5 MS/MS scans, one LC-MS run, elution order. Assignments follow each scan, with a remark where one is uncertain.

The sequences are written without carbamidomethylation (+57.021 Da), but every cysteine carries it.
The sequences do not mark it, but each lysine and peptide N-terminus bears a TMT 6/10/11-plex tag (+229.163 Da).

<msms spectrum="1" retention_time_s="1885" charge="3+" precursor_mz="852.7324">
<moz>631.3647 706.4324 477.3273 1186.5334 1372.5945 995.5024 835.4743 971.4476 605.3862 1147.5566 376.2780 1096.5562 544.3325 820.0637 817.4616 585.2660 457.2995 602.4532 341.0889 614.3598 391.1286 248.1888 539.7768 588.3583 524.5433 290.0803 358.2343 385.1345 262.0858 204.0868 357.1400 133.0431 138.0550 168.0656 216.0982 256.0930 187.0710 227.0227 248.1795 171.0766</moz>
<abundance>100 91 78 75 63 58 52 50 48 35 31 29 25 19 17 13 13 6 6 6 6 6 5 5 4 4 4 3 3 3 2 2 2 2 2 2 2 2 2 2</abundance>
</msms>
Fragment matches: y1 376.2780; y2 477.3273; y3 605.3862; y4 706.4324; y5 835.4743; y6 995.5024; y7 1096.5562; b1 358.2343; b2 457.2995; b3 544.3325; b4 631.3647; b6 971.4476; b8 1186.5334; b10 1372.5945; y3-NH3 588.3583; y5-H2O 817.4616; y7-H2O^2 539.7768; internal-GE 187.0710; internal-SQ 216.0982; internal-TC 262.0858; internal-CE 290.0803; internal-PY(ph) 341.0889; internal-TCE 391.1286; imm. C(cam) 133.0431
Candidate: QVSSPY(ph)SQGESTCETQTK as its M+1 isotope
Chance of being right: 0.99
Organism: Homo sapiens

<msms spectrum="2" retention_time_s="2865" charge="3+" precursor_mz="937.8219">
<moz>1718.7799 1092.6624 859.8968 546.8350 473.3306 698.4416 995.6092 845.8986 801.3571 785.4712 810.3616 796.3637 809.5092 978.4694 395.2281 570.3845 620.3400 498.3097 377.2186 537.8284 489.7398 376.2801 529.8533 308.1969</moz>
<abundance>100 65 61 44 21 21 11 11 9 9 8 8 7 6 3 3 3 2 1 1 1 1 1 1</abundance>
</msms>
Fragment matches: y1 376.2801; y2 473.3306; y4 698.4416; y5 785.4712; y7 995.6092; y7^2 498.3097; y8 1092.6624; y8^2 546.8350; b6 978.4694; b6^2 489.7398; b11^2 810.3616; b12 1718.7799; b12^2 859.8968; y8-H2O^2 537.8284; b11-H2O^2 801.3571; internal-PPL 308.1969; internal-PPLS 395.2281; internal-PPLSPQ 620.3400
Candidate: MESMNRPY(ph)TSLVPPLSPQPK as its M+1 isotope
Chance of being right: 0.80
Other possibilities: MESMNRPYT(ph)SLVPPLSPQPK as its M+1 isotope 0.05
Organism: Homo sapiens

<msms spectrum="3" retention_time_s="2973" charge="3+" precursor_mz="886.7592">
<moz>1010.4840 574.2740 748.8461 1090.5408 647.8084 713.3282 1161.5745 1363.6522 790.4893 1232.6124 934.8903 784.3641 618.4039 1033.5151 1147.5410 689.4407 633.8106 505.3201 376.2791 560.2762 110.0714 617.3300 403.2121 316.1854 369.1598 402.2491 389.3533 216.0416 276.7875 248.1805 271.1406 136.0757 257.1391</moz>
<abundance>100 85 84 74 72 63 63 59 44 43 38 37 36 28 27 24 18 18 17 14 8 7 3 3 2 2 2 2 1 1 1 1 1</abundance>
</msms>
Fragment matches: y1 376.2791; y2 505.3201; y3 618.4039; y4 689.4407; y5 790.4893; y6 1033.5151; y7 1090.5408; y8 1161.5745; y9 1232.6124; y10 1363.6522; b3 617.3300; b6 1010.4840; b7 1147.5410; b7^2 574.2740; b8^2 647.8084; b9^2 713.3282; b10^2 748.8461; b11^2 784.3641; imm. H 110.0714; imm. Y 136.0757; imm. Y(ph) 216.0416
Candidate: MQQYTEHFMAAGY(ph)TAIEK as its M+1 isotope
Chance of being right: 0.99
Organism: Homo sapiens

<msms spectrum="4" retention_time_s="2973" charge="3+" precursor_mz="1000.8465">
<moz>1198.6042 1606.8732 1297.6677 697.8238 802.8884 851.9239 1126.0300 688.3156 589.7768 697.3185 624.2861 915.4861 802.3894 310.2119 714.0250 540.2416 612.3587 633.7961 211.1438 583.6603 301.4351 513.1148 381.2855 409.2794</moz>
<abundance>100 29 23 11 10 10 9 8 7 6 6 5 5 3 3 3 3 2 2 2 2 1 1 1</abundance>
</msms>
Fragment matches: y7 915.4861; y10 1198.6042; y11 1297.6677; y14 1606.8732; b4 612.3587; b7^2 540.2416; b8^2 589.7768; b10^2 697.3185; b12^2 802.3894; b13^2 851.9239; b9-H2O^2 624.2861; b10-H2O^2 688.3156; internal-PL 211.1438; internal-PLV 310.2119; internal-PLVV 409.2794; b10^2+i 697.8238; b12^2+i 802.8884
Candidate: LPGDHSY(ph)VSQPLVVPADQQLEIER as its M+1 isotope
Chance of being right: 0.90
Organism: Homo sapiens

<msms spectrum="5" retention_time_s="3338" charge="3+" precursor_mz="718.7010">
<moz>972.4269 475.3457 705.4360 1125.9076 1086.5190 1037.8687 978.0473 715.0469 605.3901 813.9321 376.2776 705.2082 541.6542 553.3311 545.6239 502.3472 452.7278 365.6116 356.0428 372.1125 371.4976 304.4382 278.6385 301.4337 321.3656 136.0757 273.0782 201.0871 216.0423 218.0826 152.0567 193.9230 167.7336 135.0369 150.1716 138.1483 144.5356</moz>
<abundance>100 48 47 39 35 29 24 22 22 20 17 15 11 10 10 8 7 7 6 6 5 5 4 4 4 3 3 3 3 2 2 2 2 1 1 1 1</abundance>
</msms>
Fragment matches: y1 376.2776; y2 475.3457; y4 705.4360; b6 972.4269; internal-AE 201.0871; imm. Y 136.0757; imm. Y(ph) 216.0423
Candidate: ELGEY(ph)ALAEYTEVK as its M+1 isotope
Chance of being right: 0.50

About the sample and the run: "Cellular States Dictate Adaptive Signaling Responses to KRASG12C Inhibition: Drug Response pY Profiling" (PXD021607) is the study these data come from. The sample derives from Homo sapiens. The sample: material: KRAS G12C lung cancer cell lines; genotype: KRAS G12C; extract: phosphotyrosine peptide enrichment (anti-pY-1000 and IMAC). Protease used: trypsin. Data were collected on Q Exactive.